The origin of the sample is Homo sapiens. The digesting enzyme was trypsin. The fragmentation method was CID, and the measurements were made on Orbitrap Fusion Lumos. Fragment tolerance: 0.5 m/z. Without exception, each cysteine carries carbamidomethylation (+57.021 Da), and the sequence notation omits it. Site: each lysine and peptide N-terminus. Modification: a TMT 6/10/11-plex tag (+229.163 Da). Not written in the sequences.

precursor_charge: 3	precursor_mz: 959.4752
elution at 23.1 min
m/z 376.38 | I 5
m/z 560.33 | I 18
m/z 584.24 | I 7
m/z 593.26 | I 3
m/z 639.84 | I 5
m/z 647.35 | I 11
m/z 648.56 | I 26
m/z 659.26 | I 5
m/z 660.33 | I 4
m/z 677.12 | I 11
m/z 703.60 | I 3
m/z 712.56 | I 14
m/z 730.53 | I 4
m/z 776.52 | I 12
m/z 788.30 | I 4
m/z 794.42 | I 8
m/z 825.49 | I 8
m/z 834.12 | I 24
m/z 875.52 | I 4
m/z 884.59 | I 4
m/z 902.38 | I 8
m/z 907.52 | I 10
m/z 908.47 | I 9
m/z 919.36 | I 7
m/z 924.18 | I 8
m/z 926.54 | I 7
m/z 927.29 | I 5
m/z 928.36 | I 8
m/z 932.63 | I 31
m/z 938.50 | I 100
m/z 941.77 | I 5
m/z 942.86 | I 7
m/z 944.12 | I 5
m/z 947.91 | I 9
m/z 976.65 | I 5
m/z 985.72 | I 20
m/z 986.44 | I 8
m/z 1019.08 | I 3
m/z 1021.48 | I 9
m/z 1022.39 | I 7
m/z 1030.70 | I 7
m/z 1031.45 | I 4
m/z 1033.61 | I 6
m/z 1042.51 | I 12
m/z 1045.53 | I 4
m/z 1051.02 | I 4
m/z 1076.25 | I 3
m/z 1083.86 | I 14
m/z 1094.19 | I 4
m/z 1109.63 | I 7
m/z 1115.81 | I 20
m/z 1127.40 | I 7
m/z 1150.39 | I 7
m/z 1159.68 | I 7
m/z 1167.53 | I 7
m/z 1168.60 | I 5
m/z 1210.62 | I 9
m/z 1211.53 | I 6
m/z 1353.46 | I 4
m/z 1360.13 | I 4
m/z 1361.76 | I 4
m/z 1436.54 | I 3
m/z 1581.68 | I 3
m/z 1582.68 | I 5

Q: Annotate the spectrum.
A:
* 648.56 = b9(2+)
* 834.12 = b13(2+)
* 1115.81 = b18(2+)
* 985.72 = b16(2+)
* 560.33 = y3
* 712.56 = b11(2+)
* 776.52 = b12(2+)
* 647.35 = y4
* 677.12 = b10(2+)
* 907.52 = y6
* 1210.62 = y9
* 902.38 = b6
* 924.18 = y15(2+)
* 794.42 = y5
* 1167.53 = b8
* 584.24 = b8(2+)
* 1211.53 = y9 iso1
* 1168.60 = b8 iso1
* 376.38 = y1
* 788.30 = b5
* 1581.68 = y13

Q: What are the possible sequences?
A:
1. STQIENQHQGAQDTSDLM(+15.99)SPSK (99%)

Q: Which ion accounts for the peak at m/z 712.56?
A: At m/z 712.56: b11(2+), corresponding to the first 11 residues (STQIENQHQGA), charge 2+.

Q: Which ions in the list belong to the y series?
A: y1, y3, y4, y5, y6, y9, y13 and y15.